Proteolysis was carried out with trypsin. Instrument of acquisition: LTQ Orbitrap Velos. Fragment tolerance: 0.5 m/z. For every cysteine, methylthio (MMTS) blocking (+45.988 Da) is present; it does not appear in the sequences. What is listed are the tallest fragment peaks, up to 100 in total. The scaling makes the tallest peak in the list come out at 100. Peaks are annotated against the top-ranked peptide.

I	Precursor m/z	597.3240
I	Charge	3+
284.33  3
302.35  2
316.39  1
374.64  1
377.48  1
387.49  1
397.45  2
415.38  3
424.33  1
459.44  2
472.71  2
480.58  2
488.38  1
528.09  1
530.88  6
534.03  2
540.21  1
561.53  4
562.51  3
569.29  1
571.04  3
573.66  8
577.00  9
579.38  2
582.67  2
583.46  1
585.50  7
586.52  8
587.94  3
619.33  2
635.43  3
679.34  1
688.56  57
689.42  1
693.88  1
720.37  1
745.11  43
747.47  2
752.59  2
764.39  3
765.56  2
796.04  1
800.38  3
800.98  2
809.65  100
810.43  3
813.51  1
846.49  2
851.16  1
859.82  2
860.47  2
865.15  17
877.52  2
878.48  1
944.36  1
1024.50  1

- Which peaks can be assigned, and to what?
  m/z 459.44: y11³⁺
m/z 480.58: y8²⁺
m/z 530.88: y9²⁺
m/z 573.66: y14³⁺
m/z 619.33: y5
m/z 688.56: y11²⁺
m/z 745.11: y12²⁺
m/z 809.65: y13²⁺

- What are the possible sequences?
  1) ATELWETIVKLETEK, 99%